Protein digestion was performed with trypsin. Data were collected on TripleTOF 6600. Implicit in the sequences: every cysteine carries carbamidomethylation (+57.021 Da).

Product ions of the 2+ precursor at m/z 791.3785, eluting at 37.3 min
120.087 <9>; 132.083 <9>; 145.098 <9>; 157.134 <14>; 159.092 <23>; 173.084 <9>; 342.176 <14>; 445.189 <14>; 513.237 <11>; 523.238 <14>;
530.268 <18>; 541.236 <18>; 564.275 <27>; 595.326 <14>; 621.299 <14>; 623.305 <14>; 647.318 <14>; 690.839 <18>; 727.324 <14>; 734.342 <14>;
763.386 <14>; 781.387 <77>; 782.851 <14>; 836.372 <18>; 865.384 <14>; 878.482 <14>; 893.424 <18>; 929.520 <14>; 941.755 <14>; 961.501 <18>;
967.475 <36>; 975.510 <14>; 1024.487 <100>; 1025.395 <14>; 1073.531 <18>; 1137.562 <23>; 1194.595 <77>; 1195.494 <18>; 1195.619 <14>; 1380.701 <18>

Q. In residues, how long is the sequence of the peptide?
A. A total of 14 residues.

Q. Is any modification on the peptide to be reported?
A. Modifications to report: none.

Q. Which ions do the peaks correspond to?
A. [(595.326, "y5"), (781.387, "y7"), (967.475, "y8"), (1024.487, "y9"), (1137.562, "y10"), (1194.595, "y11"), (690.839, "y12^2"), (734.342, "y13^2"), (445.189, "b4"), (763.386, "y7-18"), (541.236, "b5-17"), (782.851, "precursor-17^2"), (159.092, "Imm-W")]

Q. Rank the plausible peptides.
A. {"NSWGLGWGESGYIR": "99%"}